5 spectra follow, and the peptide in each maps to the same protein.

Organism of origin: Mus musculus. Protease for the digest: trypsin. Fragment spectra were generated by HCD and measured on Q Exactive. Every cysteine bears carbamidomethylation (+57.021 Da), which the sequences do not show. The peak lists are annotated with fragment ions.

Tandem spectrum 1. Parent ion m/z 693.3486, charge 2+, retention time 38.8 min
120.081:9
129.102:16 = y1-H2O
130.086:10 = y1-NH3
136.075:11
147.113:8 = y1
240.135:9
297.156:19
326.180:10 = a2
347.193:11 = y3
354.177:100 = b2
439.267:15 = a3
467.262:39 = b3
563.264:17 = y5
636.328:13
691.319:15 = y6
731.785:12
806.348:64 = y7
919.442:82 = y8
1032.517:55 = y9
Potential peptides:
1. [-17.0265]-QK[+114.0429]ILDQSEAEK (near certain, 99%)

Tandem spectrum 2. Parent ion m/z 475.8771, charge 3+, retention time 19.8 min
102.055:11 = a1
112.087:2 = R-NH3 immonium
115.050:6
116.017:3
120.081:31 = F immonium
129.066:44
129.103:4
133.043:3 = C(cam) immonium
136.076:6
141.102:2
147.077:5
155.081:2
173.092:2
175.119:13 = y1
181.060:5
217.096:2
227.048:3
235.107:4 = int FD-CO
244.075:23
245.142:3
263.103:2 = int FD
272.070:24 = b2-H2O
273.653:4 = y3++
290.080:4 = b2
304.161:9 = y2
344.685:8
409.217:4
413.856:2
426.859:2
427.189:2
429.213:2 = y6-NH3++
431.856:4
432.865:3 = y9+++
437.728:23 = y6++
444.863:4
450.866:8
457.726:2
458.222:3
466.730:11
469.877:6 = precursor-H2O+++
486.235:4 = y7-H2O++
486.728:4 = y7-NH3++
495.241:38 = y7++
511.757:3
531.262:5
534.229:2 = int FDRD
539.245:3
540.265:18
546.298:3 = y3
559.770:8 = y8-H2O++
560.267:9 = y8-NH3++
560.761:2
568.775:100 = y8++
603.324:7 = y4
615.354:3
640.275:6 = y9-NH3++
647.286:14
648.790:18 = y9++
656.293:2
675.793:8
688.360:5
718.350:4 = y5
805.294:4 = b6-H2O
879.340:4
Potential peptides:
1. ECFDRDGK[+114.0429]ER (near certain, 99%)

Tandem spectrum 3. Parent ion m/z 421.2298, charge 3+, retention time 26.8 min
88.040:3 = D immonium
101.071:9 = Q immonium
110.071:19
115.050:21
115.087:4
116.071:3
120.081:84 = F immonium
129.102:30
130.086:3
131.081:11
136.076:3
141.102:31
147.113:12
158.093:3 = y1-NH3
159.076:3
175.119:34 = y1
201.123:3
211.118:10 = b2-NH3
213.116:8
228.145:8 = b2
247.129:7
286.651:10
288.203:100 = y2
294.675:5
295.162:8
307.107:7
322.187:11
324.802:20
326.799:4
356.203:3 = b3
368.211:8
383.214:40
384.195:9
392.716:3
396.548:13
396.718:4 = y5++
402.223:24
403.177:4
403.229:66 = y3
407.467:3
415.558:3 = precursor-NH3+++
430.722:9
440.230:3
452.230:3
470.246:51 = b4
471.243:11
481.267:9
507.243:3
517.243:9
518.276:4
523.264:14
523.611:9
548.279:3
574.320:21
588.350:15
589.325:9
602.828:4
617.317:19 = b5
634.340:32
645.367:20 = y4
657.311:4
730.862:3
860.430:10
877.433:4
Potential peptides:
1. ARQNFK[+114.0429]DLR (near certain, 99%)

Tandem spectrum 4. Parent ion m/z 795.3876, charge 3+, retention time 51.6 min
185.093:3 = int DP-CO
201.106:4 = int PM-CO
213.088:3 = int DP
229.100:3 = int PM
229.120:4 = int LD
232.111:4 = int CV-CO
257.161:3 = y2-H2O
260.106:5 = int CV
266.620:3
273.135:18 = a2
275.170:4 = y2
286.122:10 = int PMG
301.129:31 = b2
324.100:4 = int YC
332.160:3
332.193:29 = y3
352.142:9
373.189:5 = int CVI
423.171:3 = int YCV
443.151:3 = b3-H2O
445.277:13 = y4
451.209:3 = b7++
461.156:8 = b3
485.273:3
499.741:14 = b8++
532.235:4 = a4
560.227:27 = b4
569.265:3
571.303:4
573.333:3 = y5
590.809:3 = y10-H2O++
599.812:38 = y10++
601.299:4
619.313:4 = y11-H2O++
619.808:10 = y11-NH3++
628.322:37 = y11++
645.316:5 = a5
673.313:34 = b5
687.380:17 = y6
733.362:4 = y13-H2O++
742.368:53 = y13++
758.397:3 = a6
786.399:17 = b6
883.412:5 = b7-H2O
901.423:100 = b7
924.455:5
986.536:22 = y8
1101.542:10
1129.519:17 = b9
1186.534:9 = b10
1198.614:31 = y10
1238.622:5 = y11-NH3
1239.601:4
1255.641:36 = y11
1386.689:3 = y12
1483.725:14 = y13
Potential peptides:
1. HYCVILDPMGPDGK[+114.0429]NQLGQK (near certain, 99%)

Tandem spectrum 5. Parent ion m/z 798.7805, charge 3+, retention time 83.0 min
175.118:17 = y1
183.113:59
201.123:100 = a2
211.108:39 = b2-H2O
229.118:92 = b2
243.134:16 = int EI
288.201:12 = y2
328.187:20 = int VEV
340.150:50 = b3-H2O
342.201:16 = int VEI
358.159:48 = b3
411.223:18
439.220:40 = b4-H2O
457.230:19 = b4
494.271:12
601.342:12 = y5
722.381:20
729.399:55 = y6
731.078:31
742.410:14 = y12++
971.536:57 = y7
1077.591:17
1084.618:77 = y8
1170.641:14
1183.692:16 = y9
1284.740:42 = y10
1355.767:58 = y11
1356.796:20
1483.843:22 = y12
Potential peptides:
1. EVEVVEIIQATVIK[+114.0429]QNQALR (near certain, 99%)

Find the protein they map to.
Major vault protein (Mvp, Q9EQK5).

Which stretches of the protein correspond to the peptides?
EVEVVEIIQATVIKQNQALR (156-175), ECFDRDGKER (181-190), ARQNFKDLR (231-239), HYCVILDPMGPDGKNQLGQK (280-299), QKILDQSEAEK (691-701).

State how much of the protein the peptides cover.
A total of 70 of 861 residues (8%).